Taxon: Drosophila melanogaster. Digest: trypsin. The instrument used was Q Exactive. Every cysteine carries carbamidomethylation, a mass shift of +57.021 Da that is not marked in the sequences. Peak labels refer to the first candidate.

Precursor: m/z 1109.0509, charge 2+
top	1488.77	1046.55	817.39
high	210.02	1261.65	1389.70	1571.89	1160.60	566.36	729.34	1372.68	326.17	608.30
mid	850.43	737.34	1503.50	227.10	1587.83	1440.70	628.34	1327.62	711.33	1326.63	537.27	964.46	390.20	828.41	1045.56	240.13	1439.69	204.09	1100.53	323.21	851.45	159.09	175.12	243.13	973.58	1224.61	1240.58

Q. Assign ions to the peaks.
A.
390.20 → y_4
537.27 → y_5 +F
608.30 → y_6 +A
737.34 → y_7 +E
850.43 → y_8 +L
1046.55 → y_10 +PV
1160.60 → y_11 +N
1261.65 → y_12 +T
1389.70 → y_13 +Q
1488.77 → y_14 +V
1587.83 → y_15 +V
729.34 → b_7
828.41 → b_8 +V
1372.68 → y_13-NH3
240.13 → b_3-H2O
711.33 → b_7-H2O
1100.53 → prec-NH3^2
243.13 → LE internal

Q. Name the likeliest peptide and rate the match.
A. GSLEDQVVQTNPVLEAFGN(+0.98)AK
Probability correct: 90%